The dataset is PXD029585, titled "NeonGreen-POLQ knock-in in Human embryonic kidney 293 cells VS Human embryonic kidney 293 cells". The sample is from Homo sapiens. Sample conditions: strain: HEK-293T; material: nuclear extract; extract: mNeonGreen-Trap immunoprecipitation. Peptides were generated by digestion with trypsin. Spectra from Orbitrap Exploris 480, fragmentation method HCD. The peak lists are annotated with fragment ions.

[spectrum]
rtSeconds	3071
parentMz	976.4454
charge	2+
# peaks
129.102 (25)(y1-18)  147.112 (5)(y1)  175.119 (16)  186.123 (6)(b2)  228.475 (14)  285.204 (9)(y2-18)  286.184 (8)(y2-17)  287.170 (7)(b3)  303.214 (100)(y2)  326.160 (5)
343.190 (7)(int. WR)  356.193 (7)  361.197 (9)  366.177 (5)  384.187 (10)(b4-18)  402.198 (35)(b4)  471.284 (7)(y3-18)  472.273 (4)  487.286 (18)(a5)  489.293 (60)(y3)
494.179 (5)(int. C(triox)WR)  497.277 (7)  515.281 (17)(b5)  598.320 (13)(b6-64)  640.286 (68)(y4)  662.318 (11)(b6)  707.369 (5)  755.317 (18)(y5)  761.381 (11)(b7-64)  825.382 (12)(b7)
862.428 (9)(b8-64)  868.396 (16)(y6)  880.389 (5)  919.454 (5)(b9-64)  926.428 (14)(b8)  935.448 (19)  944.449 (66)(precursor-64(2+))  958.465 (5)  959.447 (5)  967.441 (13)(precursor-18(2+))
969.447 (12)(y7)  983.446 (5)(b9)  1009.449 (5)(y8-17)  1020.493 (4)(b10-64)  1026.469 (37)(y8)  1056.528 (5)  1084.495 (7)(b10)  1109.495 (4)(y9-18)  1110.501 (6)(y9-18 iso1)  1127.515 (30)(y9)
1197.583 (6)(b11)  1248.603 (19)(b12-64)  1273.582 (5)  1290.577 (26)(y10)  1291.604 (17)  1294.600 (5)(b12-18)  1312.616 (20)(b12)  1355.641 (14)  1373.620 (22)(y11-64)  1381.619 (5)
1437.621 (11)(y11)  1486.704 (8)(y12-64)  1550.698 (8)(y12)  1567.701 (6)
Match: KGTDIM(ox)YTGTLDC(triox)WRK
Match confidence: fairly confident, 90%
Also possible: nothing close
Modifications: oxidation on M6 and trioxidation on C13 | Formula: C82H130N22O29S2 | Calculated monoisotopic mass: 1950.8815 Da | Explained intensity: 84% | Bonds covered: 14 of 15 | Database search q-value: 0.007 | Protein match: ADP/ATP translocase 2 (SLC25A5, P05141) | Neutral mass: 1950.876 Da